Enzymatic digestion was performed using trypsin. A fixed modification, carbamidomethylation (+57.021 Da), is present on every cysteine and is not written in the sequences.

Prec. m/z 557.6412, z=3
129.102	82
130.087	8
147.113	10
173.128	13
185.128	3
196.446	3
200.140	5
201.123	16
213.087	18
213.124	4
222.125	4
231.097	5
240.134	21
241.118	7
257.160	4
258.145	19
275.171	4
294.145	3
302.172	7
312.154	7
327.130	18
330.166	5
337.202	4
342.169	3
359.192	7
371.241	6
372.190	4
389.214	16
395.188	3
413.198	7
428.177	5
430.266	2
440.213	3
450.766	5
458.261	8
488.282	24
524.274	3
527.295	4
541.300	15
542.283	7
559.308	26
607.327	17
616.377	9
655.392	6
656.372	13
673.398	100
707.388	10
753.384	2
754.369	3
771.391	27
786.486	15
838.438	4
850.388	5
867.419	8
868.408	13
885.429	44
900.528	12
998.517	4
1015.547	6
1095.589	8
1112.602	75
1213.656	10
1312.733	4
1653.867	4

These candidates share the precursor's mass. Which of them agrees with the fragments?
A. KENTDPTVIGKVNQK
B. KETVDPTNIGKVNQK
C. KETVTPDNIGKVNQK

Option C, KETVTPDNIGKVNQK. The matched b and y ions number 13 for A, 20 for B and 23 for C.

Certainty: 0.99
Peak labels:
673.398: y6
129.102: y1-H2O
1112.602: y10
885.429: b8
771.391: b7
559.308: b5
488.282: y4
240.134: b2-H2O
258.145: b2
327.130: int PDN
213.087: int PD
607.327: y11++
389.214: y3
201.123: int TV
786.486: y7
541.300: b5-H2O
173.128: int TV-CO
868.408: b8-NH3
900.528: y8
707.388: y13++
1213.656: y11
147.113: y1
616.377: y5
867.419: b8-H2O
130.087: y1-NH3
458.261: b4
1095.589: y10-NH3
359.192: b3
312.154: int ETV-H2O
302.172: int TVT
542.283: b5-NH3
241.118: b2-NH3
1015.547: y9
428.177: int TPDN
231.097: int ET
450.766: y8++
330.166: int ETV
337.202: y6++
998.517: b9
1312.733: y12
372.190: y3-NH3
257.160: y2-H2O
275.171: y2
440.213: int PDNI
342.169: b3-NH3
754.369: b7-NH3
430.266: a4
753.384: b7-H2O